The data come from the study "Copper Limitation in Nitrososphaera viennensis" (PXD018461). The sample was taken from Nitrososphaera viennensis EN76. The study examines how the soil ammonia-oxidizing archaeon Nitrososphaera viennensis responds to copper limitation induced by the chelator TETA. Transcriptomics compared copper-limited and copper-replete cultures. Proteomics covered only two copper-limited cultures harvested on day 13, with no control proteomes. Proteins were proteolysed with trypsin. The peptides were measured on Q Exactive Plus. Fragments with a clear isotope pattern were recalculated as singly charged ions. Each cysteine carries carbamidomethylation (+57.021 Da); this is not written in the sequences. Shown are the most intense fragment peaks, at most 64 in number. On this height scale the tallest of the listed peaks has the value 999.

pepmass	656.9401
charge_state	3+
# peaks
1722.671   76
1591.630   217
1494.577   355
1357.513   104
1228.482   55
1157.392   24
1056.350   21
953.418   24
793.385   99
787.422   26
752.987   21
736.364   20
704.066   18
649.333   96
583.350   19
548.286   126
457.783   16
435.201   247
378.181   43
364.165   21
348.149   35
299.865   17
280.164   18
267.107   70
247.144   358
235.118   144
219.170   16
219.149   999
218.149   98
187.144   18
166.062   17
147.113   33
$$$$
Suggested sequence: FVMPHECDCGSTLGCAK
Confidence: 99%
Runners-up: nothing close
Modified residues: only the fixed ones
Formula: C80H125N23O27S4
Monoisotopic mass: 1967.7998 Da
Mass error: -0.7 ppm
Matched intensity: 92%
Bonds covered: 14 of 16
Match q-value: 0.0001
Source protein: DNA-directed RNA polymerase subunit Rpo3 (rpoD, A0A060HFP5)
Stretches of unproven order: F1-V2, C7-D8
Interpreted peaks:
147.113	y1
218.149	y2
219.149	a2
235.118	int. PH
247.144	b2
267.107	int. HE
378.181	b3
435.201	y4
548.286	y5
649.333	y6
736.364	y7
793.385	y8
953.418	y9
1228.482	y11
1357.513	y12
1494.577	y13
1591.630	b14
1722.671	y15